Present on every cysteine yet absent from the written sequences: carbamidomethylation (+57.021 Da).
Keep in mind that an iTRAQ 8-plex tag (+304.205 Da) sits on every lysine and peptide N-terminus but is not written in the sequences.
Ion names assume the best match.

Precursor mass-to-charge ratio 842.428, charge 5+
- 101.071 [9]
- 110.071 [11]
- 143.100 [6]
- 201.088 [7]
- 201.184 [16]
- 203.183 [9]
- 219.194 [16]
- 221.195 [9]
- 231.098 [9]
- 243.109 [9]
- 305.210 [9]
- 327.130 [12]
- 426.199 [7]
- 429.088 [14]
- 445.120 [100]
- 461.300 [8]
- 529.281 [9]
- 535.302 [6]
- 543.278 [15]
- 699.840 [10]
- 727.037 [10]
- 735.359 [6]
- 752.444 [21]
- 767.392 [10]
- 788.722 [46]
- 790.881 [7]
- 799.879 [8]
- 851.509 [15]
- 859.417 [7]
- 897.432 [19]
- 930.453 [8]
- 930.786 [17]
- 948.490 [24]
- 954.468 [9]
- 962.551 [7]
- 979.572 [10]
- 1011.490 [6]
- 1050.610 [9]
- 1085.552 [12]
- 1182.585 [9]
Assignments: y4 (752.444), y5 +V (851.509), y6 +Q (979.572), y7 +A (1050.610), b2 +TE (535.302), b7 (948.490), b8 +H (1085.552), b8++ (543.278), b11++ +PTD (699.840), b12++ +A (735.359), b13++ +E (799.879), b17+++ (788.722), y2-H2O (201.088), y6-NH3 (962.551), b13-H2O++ (790.881), int(TE) (231.098), int(NQ) (243.109), immonium Q (101.071), immonium H (110.071), cleaved tag (305.210)
Rank 1: TEVAAGDHPTDAEM[Oxidation]KGEPNNVAGNQAQVKTEA
Conf.: 90%
Formula: C155[13C]21H287N50[15N]3O63S
Theoretical neutral mass: 4207.1220 Da
Share of listed intensity explained: 46%
Bonds covered: 11 of 31
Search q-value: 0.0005
Protein match: Peptidyl-prolyl cis-trans isomerase FKBP4 (Fkbp4, Q9QVC8)
Residues whose order the peaks leave open: T1-E2, V3-D7, P9-D11, M14-E17, P18-Q25, K29-A32

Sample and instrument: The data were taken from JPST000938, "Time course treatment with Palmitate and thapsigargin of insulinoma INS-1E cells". The sample originates from Rattus rattus. Digested with trypsin. Which instrument and fragmentation? LTQ Orbitrap Velos and HCD.